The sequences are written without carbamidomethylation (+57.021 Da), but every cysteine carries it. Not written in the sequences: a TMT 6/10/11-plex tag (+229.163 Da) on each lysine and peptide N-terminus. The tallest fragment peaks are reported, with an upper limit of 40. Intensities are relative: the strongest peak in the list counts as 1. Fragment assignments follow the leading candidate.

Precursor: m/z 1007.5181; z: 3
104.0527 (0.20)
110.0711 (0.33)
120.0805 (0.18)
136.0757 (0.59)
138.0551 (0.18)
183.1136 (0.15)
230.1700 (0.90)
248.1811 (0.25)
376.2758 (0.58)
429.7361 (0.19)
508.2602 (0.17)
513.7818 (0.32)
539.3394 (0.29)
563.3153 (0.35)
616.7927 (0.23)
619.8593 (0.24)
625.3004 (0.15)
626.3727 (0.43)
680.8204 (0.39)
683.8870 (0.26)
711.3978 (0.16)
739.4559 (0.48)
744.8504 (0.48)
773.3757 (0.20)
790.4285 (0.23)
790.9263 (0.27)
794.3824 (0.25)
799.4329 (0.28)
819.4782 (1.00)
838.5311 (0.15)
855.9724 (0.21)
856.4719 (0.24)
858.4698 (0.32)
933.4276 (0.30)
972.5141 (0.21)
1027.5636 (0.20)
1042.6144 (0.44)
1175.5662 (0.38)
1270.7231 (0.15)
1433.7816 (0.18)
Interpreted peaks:
ion	m/z
y1 +K	376.28
y2 +Y	539.34
y3 +S	626.37
y4 +L	739.46
y5 +V	838.53
y7 +GF	1042.61
y9 +DI	1270.72
y10 +Y	1433.78
b2 +YD	508.26
b4 +HQ	773.38
b8++	616.79
b9++ +Q	680.82
b10++ +Q	744.85
b11++ +V	794.38
b13++ +YD	933.43
imm H	110.07
imm F	120.08
imm Y	136.08
cleaved tag	230.17
Candidates, best first:
1. YDHQTQTEQQVYDIGFVLSYK (99%)
Modifications: only the fixed ones | Formula: C132[13C]8H208N30[15N]2O42 | Calculated monoisotopic mass: 3019.5333 Da | Explained intensity: 54% | Bonds covered: 14 of 20 | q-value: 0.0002 | Protein match: C4b-binding protein alpha chain (C4BPA, Q28065) | Observed mass: 3019.532 Da | Stretches of unproven order: Y1-D2, H3-Q4, T5-E8, G15-F16

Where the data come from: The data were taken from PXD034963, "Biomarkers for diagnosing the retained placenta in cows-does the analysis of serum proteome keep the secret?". The sample under study is from Bos taurus. Experimental condition: material: serum; time: 12-24 h after calving; mixed groups: retained placenta and physiologic puerperium samples plus pooled internal standard. The protease used was trypsin. Analysis was carried out on Q Exactive.